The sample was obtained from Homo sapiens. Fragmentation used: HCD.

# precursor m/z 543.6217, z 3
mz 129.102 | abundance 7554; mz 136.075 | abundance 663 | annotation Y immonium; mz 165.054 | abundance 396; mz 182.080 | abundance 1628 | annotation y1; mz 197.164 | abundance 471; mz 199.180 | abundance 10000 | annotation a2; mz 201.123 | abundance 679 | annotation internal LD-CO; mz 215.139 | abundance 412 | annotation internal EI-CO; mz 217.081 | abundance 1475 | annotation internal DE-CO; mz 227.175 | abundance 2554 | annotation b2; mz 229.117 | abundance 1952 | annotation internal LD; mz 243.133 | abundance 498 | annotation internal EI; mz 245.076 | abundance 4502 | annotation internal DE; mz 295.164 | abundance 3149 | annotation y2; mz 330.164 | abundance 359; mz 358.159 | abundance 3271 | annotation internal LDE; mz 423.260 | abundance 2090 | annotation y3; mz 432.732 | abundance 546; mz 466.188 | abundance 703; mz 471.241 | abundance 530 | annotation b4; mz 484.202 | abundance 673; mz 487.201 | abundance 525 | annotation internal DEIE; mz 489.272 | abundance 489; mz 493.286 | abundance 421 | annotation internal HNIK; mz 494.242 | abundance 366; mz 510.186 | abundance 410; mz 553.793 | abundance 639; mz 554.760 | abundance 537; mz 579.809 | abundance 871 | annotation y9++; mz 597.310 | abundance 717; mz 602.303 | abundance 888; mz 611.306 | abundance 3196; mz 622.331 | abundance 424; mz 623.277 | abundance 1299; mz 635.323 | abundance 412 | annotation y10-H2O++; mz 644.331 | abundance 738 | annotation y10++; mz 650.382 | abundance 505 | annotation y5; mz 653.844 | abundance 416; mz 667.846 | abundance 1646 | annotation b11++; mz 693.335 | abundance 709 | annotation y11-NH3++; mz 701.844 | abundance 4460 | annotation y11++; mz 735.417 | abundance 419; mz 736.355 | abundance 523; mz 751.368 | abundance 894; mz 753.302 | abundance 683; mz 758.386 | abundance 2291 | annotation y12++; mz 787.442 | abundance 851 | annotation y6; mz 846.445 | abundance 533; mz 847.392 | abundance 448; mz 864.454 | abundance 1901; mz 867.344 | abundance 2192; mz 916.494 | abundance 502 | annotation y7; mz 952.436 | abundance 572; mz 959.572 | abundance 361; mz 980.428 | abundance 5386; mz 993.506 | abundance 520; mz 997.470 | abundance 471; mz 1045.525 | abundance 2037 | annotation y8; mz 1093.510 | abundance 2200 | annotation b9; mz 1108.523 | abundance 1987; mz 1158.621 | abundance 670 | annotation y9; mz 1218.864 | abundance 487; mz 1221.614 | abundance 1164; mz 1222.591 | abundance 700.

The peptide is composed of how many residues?
It contains 13 residues.

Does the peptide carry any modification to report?
No modifications to list.

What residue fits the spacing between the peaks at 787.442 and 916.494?
Difference 129.052, in line with glutamate (E) (residue mass 129.043).

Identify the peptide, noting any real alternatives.
1. ILDEIEEHNIKIY - high, 99%

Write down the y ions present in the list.
y1, y2, y3, y5, y6, y7, y8, y9, y10, y11 and y12.